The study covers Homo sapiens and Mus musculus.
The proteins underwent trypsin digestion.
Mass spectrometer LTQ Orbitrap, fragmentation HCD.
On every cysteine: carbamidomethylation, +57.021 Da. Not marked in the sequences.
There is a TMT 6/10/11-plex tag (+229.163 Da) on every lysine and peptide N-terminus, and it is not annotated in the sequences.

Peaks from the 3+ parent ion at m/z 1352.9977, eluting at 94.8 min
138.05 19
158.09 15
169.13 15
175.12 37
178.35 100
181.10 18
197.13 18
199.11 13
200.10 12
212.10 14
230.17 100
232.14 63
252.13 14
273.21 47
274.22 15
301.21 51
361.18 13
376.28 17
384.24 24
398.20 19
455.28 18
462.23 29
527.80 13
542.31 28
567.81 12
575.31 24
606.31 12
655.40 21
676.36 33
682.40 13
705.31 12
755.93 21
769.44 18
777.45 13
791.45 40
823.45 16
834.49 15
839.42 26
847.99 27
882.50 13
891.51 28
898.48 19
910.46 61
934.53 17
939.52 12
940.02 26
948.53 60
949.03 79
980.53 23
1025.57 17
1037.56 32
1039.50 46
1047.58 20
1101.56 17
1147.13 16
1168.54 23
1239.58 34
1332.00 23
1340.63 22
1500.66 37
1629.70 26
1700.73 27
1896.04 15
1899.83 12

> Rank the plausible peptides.
AM(ox)ASINERPVIFALSNPTAQAECTAEEAYTLTEGR, probability 99%

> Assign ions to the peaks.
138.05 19 ?
158.09 15 y(1)-NH3
169.13 15 int. PV-CO
175.12 37 y(1)
178.35 100 ?
181.10 18 y(3)++
197.13 18 int. PV
199.11 13 int. PT
200.10 12 int. AQ
212.10 14 int. NP
230.17 100 tag ion
232.14 63 y(2)
252.13 14 ?
273.21 47 a(1)
274.22 15 ?
301.21 51 b(1)
361.18 13 y(3)
376.28 17 ?
384.24 24 b(2)-CH4SO
398.20 19 int. PTAQ
455.28 18 b(3)-CH4SO
462.23 29 y(4)
527.80 13 ?
542.31 28 b(4)-CH4SO
567.81 12 ?
575.31 24 y(5)
606.31 12 b(4)
655.40 21 b(5)-CH4SO
676.36 33 y(6)
682.40 13 ?
705.31 12 ?
755.93 21 ?
769.44 18 b(6)-CH4SO
777.45 13 ?
791.45 40 ?
823.45 16 b(13)++
834.49 15 ?
839.42 26 y(7)
847.99 27 ?
882.50 13 ?
891.51 28 ?
898.48 19 b(7)-CH4SO
910.46 61 y(8)
934.53 17 ?
939.52 12 ?
940.02 26 ?
948.53 60 ?
949.03 79 ?
980.53 23 b(16)++
1025.57 17 ?
1037.56 32 ?
1039.50 46 y(9)
1047.58 20 ?
1101.56 17 b(8)-NH3
1147.13 16 ?
1168.54 23 y(10)
1239.58 34 y(11)
1332.00 23 ?
1340.63 22 y(12)
1500.66 37 y(13)
1629.70 26 y(14)
1700.73 27 y(15)
1896.04 15 b(16)-CH4SO
1899.83 12 y(17)